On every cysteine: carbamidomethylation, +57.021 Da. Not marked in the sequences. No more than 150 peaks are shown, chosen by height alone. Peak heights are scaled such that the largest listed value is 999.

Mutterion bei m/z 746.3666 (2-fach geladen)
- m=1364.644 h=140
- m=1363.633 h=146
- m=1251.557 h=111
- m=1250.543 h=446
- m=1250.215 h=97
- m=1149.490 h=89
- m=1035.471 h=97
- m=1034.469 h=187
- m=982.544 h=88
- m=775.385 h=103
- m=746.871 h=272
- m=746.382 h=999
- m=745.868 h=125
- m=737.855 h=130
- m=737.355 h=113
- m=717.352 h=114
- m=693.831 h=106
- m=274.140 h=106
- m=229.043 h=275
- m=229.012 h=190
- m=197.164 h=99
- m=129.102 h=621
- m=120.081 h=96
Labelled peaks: 1250.543 -> y11, 1034.469 -> y9, 1363.633 -> y12, 1364.644 -> y12 M+1, 737.855 -> prec-17^2, 717.352 -> b6, 737.355 -> prec-18^2, 1251.557 -> y11 M+1, 274.140 -> y3, 693.831 -> b12^2, 775.385 -> y7, 1035.471 -> y9 M+1, 1149.490 -> y10
Proposed sequence: KLTDCVVMRDPAS, 99%
Mods: only the fixed ones
Formula: C61H106N18O21S2
Precursor mass error: -2.3 ppm
Matched intensity: 40%
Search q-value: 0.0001
Protein match: Heterogeneous nuclear ribonucleoproteins A2/B1 (HNRNPA2B1, P22626)
Residues: 46-58
Taxon: Homo sapiens

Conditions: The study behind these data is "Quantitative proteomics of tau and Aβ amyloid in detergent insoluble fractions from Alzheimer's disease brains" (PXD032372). Material from Homo sapiens was analysed. The sample: material: frontal cortex; clinical group: Alzheimer's disease. The protein sample was treated with Lys-N for digestion. For these measurements the instrument was Orbitrap Eclipse and fragmentation was done by HCD.